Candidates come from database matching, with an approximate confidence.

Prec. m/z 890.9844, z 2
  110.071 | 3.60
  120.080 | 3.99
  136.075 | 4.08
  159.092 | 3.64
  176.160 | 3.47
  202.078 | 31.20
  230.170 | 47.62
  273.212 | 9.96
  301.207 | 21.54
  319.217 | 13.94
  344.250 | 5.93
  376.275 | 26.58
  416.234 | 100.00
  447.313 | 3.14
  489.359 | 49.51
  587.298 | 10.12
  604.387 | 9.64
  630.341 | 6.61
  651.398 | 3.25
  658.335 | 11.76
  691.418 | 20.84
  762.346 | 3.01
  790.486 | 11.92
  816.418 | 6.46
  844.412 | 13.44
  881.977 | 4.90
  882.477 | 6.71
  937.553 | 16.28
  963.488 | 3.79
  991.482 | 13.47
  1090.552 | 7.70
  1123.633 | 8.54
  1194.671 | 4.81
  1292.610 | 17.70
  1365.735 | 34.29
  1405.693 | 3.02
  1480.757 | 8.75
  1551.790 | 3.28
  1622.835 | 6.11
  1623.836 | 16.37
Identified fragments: 376.275 y1+ | 489.359 y2+ | 604.387 y3+ | 691.418 y4+ | 790.486 y5+ | 937.553 y6+ | 1123.633 y7+ | 1194.671 y8+ | 1365.735 y10+ | 1480.757 y11+ | 301.207 b1+ | 416.234 b2+ | 587.298 b4+ | 658.335 b5+ | 844.412 b6+ | 991.482 b7+ | 1090.552 b8+ | 1292.610 b10+ | 1405.693 b11+ | 273.212 a1+ | 630.341 a5+ | 816.418 a6+ | 963.488 a7+ | 881.977 precursor-H2O++ | 882.477 precursor-NH3++ | 120.080 Imm-F | 159.092 Imm-W | 230.170 intact tag
Possible peptides:
1. [TMT6plex]-AN[Deamidated]GNAWFVSDLK[TMT6plex] (very high)
Mods: a TMT 6/10/11-plex tag on the N-terminus, deamidation on N2 and a TMT 6/10/11-plex tag on K12; Monoisotopic mass: 1779.9561 Da; Error: -1.1 ppm; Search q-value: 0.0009; Precursor neutral mass: 1779.954 Da; Order not shown by the fragments: G3-N4

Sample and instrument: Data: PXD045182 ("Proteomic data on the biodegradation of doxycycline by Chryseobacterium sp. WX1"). Sample organism: Chryseobacterium sp. P567. Experimental condition: strain: WX1; material: cells; time: 24 h; medium: doxycycline degradation medium. The proteins were cleaved with trypsin. MS instrument: Orbitrap Exploris 480 | fragmentation: HCD.